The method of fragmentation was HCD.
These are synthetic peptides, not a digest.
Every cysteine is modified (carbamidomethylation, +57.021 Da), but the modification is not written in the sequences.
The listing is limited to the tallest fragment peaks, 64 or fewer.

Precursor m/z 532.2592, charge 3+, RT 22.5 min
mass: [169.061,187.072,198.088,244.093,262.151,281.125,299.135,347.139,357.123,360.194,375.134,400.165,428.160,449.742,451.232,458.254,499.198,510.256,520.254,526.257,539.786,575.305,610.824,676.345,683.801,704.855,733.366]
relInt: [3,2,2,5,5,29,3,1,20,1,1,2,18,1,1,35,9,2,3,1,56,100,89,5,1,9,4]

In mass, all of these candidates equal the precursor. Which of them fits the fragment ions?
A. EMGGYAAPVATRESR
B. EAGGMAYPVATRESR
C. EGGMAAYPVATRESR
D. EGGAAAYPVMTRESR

C fits best.

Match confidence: 99%
Fragment annotation:
ion	m/z
b2-H2O	169.061
b2	187.072
b3	244.093
y2	262.151
a4	347.139
b4-H2O	357.123
y6^2	360.194
b4	375.134
b5-H2O	428.160
y8-NH3^2	449.742
y12^3	451.232
y8^2	458.254
b6-H2O	499.198
prec-H2O^3	526.257
y9^2	539.786
y10^2	575.305
y11^2	610.824
y12^2	676.345
y13^2	704.855
y14^2	733.366